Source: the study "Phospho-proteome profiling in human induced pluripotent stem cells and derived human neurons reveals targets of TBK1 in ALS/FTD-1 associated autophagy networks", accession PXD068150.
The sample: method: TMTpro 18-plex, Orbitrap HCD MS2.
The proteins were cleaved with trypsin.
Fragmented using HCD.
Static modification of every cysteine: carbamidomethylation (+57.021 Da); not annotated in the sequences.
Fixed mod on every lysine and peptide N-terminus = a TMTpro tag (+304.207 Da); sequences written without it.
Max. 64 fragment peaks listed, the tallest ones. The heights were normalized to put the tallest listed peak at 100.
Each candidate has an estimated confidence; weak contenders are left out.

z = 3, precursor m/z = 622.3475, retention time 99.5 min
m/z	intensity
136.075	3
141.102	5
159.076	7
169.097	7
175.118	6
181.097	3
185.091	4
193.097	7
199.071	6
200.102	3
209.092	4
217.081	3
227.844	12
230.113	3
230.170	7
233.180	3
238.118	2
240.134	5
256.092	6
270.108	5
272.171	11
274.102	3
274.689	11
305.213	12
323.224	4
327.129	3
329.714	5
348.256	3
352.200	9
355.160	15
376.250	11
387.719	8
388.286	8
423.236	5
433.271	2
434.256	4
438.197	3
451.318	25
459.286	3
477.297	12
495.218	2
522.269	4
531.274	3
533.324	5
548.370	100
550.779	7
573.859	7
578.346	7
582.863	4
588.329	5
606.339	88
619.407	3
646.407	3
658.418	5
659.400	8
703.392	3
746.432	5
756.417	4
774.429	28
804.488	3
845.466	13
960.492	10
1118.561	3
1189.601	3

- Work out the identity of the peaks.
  {"451.32": "y1 +K", "548.37": "y2 +P", "274.69": "y2++", "804.49": "y5 +GAQ", "376.25": "b1 +A", "477.30": "b2 +T", "606.34": "b3 +E", "703.39": "b4 +P", "774.43": "b5 +A", "845.47": "b6 +A", "960.49": "b7 +D", "1118.56": "b9 +TG", "1189.60": "b10 +A", "658.42": "y3-H2O", "659.40": "y3-NH3", "459.29": "b2-H2O", "588.33": "b3-H2O", "756.42": "b5-H2O", "348.26": "a1", "578.35": "a3", "746.43": "a5", "141.10": "PA-CO internal", "159.08": "TG internal", "169.10": "PA internal", "199.07": "DT-H2O internal", "200.10": "AQ internal", "217.08": "DT internal", "230.11": "TGA internal", "240.13": "PAA internal", "256.09": "DTG-H2O internal", "274.10": "DTG internal", "355.16": "PAAD internal", "305.21": "cleaved tag"}

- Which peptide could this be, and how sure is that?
  ATEPAADTGAQPK
Certainty: very strong, 99%